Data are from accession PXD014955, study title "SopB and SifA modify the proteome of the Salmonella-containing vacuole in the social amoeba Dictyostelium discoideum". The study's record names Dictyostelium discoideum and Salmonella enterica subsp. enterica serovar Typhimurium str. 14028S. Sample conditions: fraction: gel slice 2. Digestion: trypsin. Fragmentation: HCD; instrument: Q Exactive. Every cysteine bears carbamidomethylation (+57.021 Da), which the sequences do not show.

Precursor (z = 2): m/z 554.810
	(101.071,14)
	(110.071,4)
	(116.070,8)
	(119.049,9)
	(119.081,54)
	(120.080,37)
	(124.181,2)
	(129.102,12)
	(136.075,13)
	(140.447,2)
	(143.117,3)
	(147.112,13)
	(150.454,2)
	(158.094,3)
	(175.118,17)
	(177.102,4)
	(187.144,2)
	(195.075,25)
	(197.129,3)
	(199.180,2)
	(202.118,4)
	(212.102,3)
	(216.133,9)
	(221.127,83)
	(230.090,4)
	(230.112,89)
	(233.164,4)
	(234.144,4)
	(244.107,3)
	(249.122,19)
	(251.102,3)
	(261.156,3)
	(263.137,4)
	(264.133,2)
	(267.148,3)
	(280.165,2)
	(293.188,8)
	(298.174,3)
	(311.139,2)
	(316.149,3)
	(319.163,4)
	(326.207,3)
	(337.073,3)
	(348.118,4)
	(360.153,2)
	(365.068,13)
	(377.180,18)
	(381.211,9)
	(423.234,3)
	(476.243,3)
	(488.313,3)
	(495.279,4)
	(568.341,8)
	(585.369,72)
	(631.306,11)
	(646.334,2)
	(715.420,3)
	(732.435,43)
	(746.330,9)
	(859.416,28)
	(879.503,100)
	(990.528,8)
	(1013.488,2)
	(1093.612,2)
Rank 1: TQFFPSIIR
Conf.: 0.99
Elemental formula: C53H81N13O13
Theoretical neutral mass: 1107.6077 Da
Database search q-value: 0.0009
Source protein: DOCK family protein (zizB, Q54CA8)
Precursor neutral mass: 1107.605 Da
Residues the ladder does not order: T1-Q2, S6-I8
Marked peaks:
	(101.071,14) immonium Q
	(110.071,4) ?
	(116.070,8) ?
	(119.049,9) ?
	(119.081,54) ?
	(120.080,37) immonium F
	(124.181,2) ?
	(129.102,12) ?
	(136.075,13) ?
	(140.447,2) ?
	(143.117,3) ?
	(147.112,13) ?
	(150.454,2) ?
	(158.094,3) y1-NH3
	(175.118,17) y1
	(177.102,4) ?
	(187.144,2) ?
	(195.075,25) ?
	(197.129,3) ?
	(199.180,2) ?
	(202.118,4) a2
	(212.102,3) b2-H2O
	(216.133,9) ?
	(221.127,83) ?
	(230.090,4) ?
	(230.112,89) b2
	(233.164,4) ?
	(234.144,4) ?
	(244.107,3) ?
	(249.122,19) ?
	(251.102,3) ?
	(261.156,3) ?
	(263.137,4) ?
	(264.133,2) ?
	(267.148,3) ?
	(280.165,2) internal-PSI-H2O
	(293.188,8) y5++
	(298.174,3) internal-PSI
	(311.139,2) ?
	(316.149,3) ?
	(319.163,4) ?
	(326.207,3) ?
	(337.073,3) ?
	(348.118,4) ?
	(360.153,2) b3-NH3
	(365.068,13) ?
	(377.180,18) b3
	(381.211,9) ?
	(423.234,3) ?
	(476.243,3) ?
	(488.313,3) y4
	(495.279,4) y8-H2O++
	(568.341,8) y5-NH3
	(585.369,72) y5
	(631.306,11) ?
	(646.334,2) ?
	(715.420,3) ?
	(732.435,43) y6
	(746.330,9) ?
	(859.416,28) ?
	(879.503,100) y7
	(990.528,8) y8-NH3
	(1013.488,2) ?
	(1093.612,2) ?
Likely co-fragmented peptide: TFLDSYFSK (2+), giving y1 147.112, y2 234.144, b2 249.122, y3 381.211, y5 631.306, y6 746.330, y7 859.416